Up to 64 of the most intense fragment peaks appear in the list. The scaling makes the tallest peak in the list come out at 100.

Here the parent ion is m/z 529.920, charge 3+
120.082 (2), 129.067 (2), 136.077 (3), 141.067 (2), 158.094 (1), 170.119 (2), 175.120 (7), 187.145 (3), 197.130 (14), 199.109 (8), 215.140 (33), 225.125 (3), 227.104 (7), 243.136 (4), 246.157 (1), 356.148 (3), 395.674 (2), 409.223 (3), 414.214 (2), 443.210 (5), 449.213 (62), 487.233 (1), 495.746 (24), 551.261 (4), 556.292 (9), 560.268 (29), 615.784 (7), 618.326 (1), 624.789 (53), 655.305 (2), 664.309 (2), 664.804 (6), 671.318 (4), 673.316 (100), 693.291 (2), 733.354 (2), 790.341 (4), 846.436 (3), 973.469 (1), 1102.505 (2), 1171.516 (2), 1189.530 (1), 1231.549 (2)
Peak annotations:
175.120: y1 +R
246.157: y2 +A
409.223: y3 +Y
556.292: y4 +F
671.318: y5 +D
414.214: y6++ +R
495.746: y7++ +Y
560.268: y8++ +E
624.789: y9++ +E
673.316: y10++ +P
449.213: y10+++
243.136: b2 +EL
158.094: y1-NH3
487.233: y7-NH3++
1102.505: y8-NH3
551.261: y8-H2O++
1231.549: y9-NH3
615.784: y9-H2O++
664.309: y10-H2O++
664.804: y10-NH3++
225.125: b2-H2O
215.140: a2
199.109: int. PE-CO
227.104: int. PE
356.148: int. PEE
790.341: int. PEEYRD
120.082: Imm-F
136.077: Imm-Y
Call: ELPEEYRDFYAR (confidence 0.99)
Modifications: none
Chemical formula: C72H102N18O23
Explained intensity: 90%
Protein match: tRNA wybutosine-synthesizing protein 5 (TYW5, A2RUC4)
Residues: 288-299
Observed mass: 1586.738 Da

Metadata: Organism(s): Homo sapiens. Fragmentation technique: HCD.